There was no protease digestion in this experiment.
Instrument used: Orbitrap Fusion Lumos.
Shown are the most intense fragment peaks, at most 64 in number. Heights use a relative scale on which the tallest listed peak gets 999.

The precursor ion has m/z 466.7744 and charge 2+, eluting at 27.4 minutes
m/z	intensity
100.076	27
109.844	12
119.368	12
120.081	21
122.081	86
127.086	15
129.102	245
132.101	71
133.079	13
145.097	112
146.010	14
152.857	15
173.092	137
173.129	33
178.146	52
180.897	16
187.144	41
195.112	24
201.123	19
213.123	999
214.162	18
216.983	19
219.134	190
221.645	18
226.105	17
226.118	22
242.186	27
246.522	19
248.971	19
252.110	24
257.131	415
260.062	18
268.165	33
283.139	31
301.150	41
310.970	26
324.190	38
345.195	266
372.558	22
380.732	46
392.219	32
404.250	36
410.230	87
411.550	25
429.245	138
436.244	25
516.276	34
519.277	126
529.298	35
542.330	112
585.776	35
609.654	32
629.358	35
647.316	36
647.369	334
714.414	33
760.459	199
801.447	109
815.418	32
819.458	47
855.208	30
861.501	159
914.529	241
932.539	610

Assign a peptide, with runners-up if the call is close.
ATIKDGKSL
Confidence: confident

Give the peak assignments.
[(132.101, "y1"), (145.097, "a2"), (173.092, "b2"), (201.123, "y2-H2O"), (219.134, "y2"), (268.165, "b3-H2O"), (301.150, "KDG internal"), (324.190, "y6++"), (380.732, "y7++"), (392.219, "b8-H2O++"), (404.250, "y4"), (429.245, "KDGK internal"), (519.277, "y5"), (529.298, "b5"), (629.358, "y6-H2O"), (647.369, "y6"), (714.414, "b7"), (760.459, "y7"), (801.447, "b8"), (861.501, "y8"), (932.539, "p")]

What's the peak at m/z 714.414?
m/z 714.414 represents b7, namely the first 7 residues (ATIKDGK), charge 1+.

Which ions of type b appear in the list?
b2, b5, b7 and b8.